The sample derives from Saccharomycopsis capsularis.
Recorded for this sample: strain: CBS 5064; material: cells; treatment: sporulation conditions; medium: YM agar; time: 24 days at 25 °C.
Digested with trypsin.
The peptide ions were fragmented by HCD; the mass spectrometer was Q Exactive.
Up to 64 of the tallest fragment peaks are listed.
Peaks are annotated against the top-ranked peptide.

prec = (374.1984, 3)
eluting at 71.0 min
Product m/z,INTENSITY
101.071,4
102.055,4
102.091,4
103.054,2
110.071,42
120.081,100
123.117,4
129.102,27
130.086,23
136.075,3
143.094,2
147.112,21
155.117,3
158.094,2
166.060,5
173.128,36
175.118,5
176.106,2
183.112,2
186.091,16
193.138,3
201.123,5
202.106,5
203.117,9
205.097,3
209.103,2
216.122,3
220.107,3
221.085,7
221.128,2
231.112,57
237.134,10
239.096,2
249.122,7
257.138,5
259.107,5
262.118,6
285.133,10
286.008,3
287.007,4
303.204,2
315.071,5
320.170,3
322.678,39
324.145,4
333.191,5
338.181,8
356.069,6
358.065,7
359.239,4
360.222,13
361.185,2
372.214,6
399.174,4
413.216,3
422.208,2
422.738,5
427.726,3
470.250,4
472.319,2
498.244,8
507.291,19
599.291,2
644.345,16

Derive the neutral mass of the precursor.
Mass (neutral) 1119.573 Da, computed as (m/z − 1.00728) × 3.

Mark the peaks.
imm(F) = 120.081, imm(H) = 110.071, y6 2+ = 322.678, TV-CO internal = 173.128, y1-H2O = 129.102, y1-NH3 = 130.086, y1 = 147.112, y5 = 507.291, y6 = 644.345, y4 = 360.222, HF internal = 285.133, VH internal = 237.134, TVH internal = 338.181, a2 = 249.122, FGG internal = 262.118, y7 2+ = 372.214, HF-CO internal = 257.138, b2-H2O = 259.107, TV internal = 201.123, y8 2+ = 422.738, HFGG internal = 399.174, a1 = 102.055, TVH-H2O internal = 320.170, FG internal = 205.097, y3 = 303.204, TV-H2O internal = 183.112, FGGV internal = 361.185

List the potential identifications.
EFTVHFGGVK (almost certain, 99%)

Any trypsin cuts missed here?
None were missed.

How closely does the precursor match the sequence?
The m/z should be 374.1977 in theory, so the error is +1.8 ppm.